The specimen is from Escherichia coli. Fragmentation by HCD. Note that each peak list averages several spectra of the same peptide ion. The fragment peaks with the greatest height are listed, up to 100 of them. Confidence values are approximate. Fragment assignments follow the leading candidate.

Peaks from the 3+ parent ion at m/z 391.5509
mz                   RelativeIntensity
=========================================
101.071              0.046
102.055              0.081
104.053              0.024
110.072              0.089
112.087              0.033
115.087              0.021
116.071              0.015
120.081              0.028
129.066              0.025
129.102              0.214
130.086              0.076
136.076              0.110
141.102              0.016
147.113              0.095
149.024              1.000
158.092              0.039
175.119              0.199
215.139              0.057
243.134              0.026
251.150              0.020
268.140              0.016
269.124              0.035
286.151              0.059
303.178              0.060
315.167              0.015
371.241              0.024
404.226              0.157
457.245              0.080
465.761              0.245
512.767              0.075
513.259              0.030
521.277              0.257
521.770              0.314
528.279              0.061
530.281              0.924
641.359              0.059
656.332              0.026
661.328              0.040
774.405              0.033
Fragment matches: immonium Q (101.071), immonium E (102.055), immonium R-NH3 (112.087), y1-NH3 (158.092), y1 (175.119), a2 (215.139), b2 (243.134), y2-NH3 (286.151), y2 (303.178), a3 (371.241), y3 (404.226), y7-NH3++ (457.245), y7++ (465.761), y8-H2O++ (521.277), y8-NH3++ (521.770), internal ERIE (528.279), y8++ (530.281), b5 (641.359), y5 (661.328), y6 (774.405)
Best hit: IERIEQTQR (confidence 99%)
PTMs: none; Theoretical neutral mass: 1171.6309 Da; Matched intensity: 59%; Source protein: Ribonuclease R (rnr, P21499); Location: 444-452; Protein's organism: Escherichia coli; Order taken from the database: none